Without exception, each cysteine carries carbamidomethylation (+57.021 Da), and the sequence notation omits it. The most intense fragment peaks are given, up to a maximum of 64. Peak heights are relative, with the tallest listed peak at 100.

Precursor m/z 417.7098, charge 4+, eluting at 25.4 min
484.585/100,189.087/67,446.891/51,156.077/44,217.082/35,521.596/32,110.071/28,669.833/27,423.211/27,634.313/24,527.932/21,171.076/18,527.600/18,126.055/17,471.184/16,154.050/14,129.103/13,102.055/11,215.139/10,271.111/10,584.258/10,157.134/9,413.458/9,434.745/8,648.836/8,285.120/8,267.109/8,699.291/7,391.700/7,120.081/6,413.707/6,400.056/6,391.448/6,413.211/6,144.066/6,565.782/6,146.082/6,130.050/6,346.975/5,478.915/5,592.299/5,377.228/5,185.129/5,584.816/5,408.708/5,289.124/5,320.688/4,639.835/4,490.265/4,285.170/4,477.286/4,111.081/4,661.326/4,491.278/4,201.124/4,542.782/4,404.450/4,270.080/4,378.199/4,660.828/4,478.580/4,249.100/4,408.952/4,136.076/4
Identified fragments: 102.055 E immonium | 110.071 H immonium | 120.081 F immonium | 156.077 y1 | 157.134 internal IA-CO | 185.129 internal IA | 189.087 a2 | 217.082 b2 | 267.109 y2-H2O | 285.120 y2 | 413.211 precursor-H2O(4+) | 413.458 precursor-H2O(4+) M+1 | 413.707 precursor-H2O(4+) M+2 | 423.211 y10(3+) | 446.891 y11(3+) | 471.184 y4 | 484.585 y12(3+) | 527.600 y13(3+) | 527.932 y13(3+) M+1 | 542.782 b9(2+) | 565.782 y9(2+) | 634.313 y10(2+) | 660.828 y11-H2O(2+) | 661.326 y11-H2O(2+) M+1 | 669.833 y11(2+) | 699.291 y6
Possible peptides:
1) SEIAHRFKDLGEEH: almost certain, 99%
PTMs: none; Calculated mass: 1666.8063 Da; Intensity explained: 67%; Bond coverage: 10 of 13; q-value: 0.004; Protein's organism: Bos taurus; Precursor neutral mass: 1666.810 Da

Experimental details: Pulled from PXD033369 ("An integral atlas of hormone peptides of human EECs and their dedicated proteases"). Sample: Homo sapiens. Lysates: urea lysis, methanol/chloroform peptide extraction; supernatants acidified. Reduction/alkylation, Oasis HLB SPE. Nano-LC C18 (Poroshell 50 cm), 95 min gradient, Orbitrap Exploris 480 DDA, stepped HCD. Sample details: genotype: CPE knockout. These are peptides measured without any protease digest. MS instrument: Orbitrap Exploris 480.